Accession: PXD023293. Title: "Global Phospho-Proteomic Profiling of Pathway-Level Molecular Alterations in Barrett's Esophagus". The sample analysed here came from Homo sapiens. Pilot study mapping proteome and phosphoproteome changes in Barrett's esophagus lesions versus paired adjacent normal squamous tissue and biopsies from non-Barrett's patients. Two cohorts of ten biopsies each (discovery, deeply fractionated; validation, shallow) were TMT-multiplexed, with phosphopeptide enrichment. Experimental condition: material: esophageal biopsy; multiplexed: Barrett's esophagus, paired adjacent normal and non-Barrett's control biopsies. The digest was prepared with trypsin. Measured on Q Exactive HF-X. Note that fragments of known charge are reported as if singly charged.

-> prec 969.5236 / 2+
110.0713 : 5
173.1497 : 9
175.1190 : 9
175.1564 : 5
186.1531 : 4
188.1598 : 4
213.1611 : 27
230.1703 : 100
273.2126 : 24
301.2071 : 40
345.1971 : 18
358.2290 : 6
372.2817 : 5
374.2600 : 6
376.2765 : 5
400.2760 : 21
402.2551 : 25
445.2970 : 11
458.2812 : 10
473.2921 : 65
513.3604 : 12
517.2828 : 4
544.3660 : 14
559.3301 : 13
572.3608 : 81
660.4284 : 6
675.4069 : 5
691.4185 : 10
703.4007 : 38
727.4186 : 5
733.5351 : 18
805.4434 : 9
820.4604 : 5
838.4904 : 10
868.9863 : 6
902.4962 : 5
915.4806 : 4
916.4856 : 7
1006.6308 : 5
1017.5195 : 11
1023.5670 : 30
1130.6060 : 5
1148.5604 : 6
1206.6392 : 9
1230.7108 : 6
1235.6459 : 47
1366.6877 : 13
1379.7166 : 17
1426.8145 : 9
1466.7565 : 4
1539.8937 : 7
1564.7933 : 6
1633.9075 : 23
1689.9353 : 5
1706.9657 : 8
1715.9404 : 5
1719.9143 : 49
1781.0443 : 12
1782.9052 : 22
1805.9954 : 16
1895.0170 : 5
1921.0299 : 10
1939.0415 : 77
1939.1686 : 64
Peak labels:
  230.17 whole tag
  273.21 a1
  301.21 b1
  374.26 a2
  402.26 b2
  445.30 a3
  473.29 b3
  544.37 a4
  572.36 b4
  675.41 a5
  691.42 y4
  703.40 b5
  838.49 y5
  902.50 int PDGQFK[+229.1629]
  915.48 b7
  1023.57 y7
  1235.65 y9
  1366.69 y10
  1719.91 b12
Plausible peptides:
- [+229.1629]-ATAVMPDGQFK[+229.1629]DIS: confident
Mods: a TMT 6/10/11-plex tag on the N-terminus and a TMT 6/10/11-plex tag on K11 | Chemical formula: C80[13C]8H142N18[15N]2O26S | Theoretical neutral mass: 1937.0334 Da | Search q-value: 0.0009 | From protein: Peroxiredoxin-1 (PRDX1, Q06830) | Protein positions: 17-30 | Taxon: Homo sapiens